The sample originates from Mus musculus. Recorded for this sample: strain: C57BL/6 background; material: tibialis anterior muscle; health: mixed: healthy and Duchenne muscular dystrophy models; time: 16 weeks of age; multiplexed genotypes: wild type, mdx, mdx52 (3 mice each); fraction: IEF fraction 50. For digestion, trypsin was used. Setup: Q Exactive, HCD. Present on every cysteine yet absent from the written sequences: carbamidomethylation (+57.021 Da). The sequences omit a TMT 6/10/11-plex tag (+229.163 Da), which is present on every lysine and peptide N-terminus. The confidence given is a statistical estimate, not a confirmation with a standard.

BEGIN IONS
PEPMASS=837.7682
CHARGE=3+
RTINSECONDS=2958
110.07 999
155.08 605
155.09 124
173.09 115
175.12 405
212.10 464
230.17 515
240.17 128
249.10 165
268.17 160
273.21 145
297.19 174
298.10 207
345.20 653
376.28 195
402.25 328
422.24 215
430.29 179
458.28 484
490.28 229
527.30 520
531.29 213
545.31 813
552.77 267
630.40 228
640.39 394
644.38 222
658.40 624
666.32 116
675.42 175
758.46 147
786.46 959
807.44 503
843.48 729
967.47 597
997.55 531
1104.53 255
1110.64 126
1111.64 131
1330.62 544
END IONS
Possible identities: {"DISLQGPGLAPEHCYIENLR": "99%"}
Mass error: +1.5 ppm
Explained intensity: 88%
Cleavages seen: 16 of 19
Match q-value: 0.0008
Protein: Pleckstrin homology-like domain family B member 1 (Phldb1, Q6PDH0)
Residues: 72-91
Taxon: Mus musculus
Precursor neutral mass: 2510.283 Da
Annotation:
110.07 imm. H
155.08 internal GP
175.12 y1
212.10 internal GPG
230.17 cleaved tag
268.17 internal PGL
298.10 internal HC
345.20 b1
402.25 y3
430.29 a2
458.28 b2
527.30 b3-H2O
531.29 y4
545.31 b3
552.77 y8++
630.40 a4
640.39 b4-H2O
644.38 y5
658.40 b4
758.46 a5
786.46 b5
807.44 y6
843.48 b6
967.47 y7
997.55 b8
1104.53 y8
1110.64 b9
1111.64 b9 isotope
1330.62 y10